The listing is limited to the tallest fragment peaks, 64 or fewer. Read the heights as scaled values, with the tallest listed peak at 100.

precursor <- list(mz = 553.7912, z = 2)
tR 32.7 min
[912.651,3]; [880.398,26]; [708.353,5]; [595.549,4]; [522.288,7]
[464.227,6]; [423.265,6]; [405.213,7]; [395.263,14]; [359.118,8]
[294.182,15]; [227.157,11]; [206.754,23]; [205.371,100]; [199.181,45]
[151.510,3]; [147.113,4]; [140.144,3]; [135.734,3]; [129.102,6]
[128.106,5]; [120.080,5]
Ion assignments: [(120.080, "immonium F"), (129.102, "y1-18"), (147.113, "y1"), (199.181, "a2"), (294.182, "y2"), (359.118, "int. GDAD"), (405.213, "y3-18"), (522.288, "y4"), (708.353, "y6"), (880.398, "y8")]
Peptide call: LLGDADVEFK
Confidence: confident, 99%
Chemical formula: C50H79N11O17; Explained intensity: 41%; Bond coverage: 5 of 9; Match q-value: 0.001; Source protein: Transcription elongation factor NusA (PFDSM3638_06075, A0A5C0XSN7); Residues whose order the peaks leave open: G3-D4, A5-D6, V7-E8

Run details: Biological source: Pyrococcus furiosus. The sample was digested using trypsin. MS instrument: Q Exactive HF.